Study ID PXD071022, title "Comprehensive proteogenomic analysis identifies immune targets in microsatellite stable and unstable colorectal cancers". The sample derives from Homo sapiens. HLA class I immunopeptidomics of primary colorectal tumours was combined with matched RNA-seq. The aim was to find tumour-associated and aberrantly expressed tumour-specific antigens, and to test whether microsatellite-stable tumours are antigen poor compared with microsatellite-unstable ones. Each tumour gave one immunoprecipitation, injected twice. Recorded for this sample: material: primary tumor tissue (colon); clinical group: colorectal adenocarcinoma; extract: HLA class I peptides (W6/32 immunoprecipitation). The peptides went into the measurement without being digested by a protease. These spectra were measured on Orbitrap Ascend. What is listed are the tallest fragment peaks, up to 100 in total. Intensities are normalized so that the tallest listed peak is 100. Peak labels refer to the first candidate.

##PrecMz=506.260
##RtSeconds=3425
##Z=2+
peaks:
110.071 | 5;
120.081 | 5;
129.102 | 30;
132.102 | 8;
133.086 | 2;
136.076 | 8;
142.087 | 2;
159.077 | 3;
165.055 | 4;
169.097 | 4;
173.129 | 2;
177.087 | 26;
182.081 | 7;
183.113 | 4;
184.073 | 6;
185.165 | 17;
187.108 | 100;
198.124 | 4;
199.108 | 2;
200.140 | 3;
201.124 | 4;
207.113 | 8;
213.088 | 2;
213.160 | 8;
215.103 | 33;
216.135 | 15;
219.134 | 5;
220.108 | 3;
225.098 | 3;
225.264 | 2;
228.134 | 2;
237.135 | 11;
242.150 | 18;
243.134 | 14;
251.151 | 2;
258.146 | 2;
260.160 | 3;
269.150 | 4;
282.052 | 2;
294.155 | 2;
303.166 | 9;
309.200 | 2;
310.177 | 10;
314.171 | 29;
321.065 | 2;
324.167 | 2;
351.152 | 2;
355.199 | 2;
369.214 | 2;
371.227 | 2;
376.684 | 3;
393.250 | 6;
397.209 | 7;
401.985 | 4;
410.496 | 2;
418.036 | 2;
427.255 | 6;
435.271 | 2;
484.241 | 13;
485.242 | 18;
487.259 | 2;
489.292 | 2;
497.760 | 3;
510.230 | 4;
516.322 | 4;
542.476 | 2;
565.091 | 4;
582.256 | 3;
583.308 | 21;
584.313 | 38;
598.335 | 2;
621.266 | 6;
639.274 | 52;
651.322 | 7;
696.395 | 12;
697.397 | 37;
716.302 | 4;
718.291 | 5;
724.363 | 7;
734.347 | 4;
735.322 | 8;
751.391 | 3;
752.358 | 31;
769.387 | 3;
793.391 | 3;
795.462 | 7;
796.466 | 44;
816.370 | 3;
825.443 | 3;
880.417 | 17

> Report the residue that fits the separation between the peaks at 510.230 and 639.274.
Peak-to-peak difference 129.044; matches glutamate (E), residue mass 129.043.

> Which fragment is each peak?
132.10 is y1; 260.16 is y2; 237.14 is b2; 324.17 is b3; 510.23 is b5; 639.27 is b6; 752.36 is b7; 376.68 is b7(2+); 880.42 is b8; 242.15 is y2-H2O; 243.13 is y2-NH3; 621.27 is b6-H2O; 734.35 is b7-H2O; 724.36 is a7; 110.07 is Imm-H

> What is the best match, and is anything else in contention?
VHSGEELQL
Match probability: 0.99
Likely co-fragmented peptide: DVVIVSSKY (2+), giving 182.08 is y1; 215.10 is b2; 310.18 is y2; 314.17 is b3; 397.21 is y3; 427.26 is b4; 484.24 is y4; 583.31 is y5; 696.40 is y6; 795.46 is y7